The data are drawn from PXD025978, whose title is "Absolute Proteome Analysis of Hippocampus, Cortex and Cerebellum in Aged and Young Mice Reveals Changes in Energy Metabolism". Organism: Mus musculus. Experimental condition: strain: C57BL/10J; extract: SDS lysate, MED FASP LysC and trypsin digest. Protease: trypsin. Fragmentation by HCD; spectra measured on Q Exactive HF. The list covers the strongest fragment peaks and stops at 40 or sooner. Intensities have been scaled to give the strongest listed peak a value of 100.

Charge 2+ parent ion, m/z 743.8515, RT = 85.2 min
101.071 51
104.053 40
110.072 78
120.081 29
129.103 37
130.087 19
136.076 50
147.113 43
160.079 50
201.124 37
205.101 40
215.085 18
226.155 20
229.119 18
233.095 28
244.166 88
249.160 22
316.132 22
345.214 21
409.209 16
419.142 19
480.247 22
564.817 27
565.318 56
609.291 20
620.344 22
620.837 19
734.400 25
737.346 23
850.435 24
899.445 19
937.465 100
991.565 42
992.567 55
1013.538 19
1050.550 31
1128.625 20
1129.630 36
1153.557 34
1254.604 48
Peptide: MTTCISLQEAFDK
Assignment confidence: 99%
Mods: none
Monoisotopic mass: 1485.6844 Da
Precursor mass error: +2.8 ppm
Matched intensity: 51%
Bonds covered: 10 of 12
Protein match: WD repeat-containing protein 7 (Wdr7, Q920I9)
Location: 373-385
Organism: Mus musculus
Neutral mass: 1485.688 Da
Order not shown by the fragments: M1-T2, F11-D12
Matched peaks:
101.071 51 immonium Q
104.053 40 immonium M
110.072 78 ?
120.081 29 immonium F
129.103 37 y1-H2O
130.087 19 y1-NH3
136.076 50 ?
147.113 43 y1
160.079 50 ?
201.124 37 internal IS
205.101 40 a2
215.085 18 b2-H2O
226.155 20 ?
229.119 18 ?
233.095 28 b2
244.166 88 ?
249.160 22 ?
316.132 22 b3-H2O
345.214 21 ?
409.209 16 y3
419.142 19 b4-H2O
480.247 22 y4
564.817 27 ?
565.318 56 ?
609.291 20 y5
620.344 22 ?
620.837 19 ?
734.400 25 ?
737.346 23 y6
850.435 24 y7
899.445 19 ?
937.465 100 y8
991.565 42 ?
992.567 55 ?
1013.538 19 ?
1050.550 31 y9
1128.625 20 ?
1129.630 36 ?
1153.557 34 y10
1254.604 48 y11